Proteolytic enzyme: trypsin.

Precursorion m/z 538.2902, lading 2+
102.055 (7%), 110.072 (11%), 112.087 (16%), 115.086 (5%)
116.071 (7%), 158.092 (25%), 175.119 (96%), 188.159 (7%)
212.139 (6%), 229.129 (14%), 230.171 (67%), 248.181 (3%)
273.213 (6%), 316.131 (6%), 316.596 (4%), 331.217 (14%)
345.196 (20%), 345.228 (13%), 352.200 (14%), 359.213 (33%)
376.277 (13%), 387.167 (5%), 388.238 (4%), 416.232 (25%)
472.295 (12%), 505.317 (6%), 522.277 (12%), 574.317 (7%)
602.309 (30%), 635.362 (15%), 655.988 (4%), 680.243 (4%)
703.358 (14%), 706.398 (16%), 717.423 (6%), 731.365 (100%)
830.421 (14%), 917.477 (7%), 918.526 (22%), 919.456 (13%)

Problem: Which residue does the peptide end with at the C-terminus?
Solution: It is arginine (R).

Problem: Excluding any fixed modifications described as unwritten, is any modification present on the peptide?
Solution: Yes. Modification list: a TMT 6/10/11-plex tag on the N-terminus.

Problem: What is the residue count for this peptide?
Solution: A total of 7 residues.

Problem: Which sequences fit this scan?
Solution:
* [TMT6plex]-DAWEVAR (confidence 0.90)

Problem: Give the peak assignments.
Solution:
y1+ 175.119
y3+ 345.228
b1+ 345.196
b2+ 416.232
b3+ 602.309
b4+ 731.365
b5+ 830.421
y1-NH3+ 158.092
y2-NH3+ 229.129
a2+ 388.238
a3+ 574.317
a4+ 703.358
int WE 316.131
int AWE 387.167
Imm-E 102.055
Imm-R-NH3 112.087
tag ion 230.171

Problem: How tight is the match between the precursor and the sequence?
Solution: The calculated m/z comes out at 538.2903, for an error of -0.2 ppm.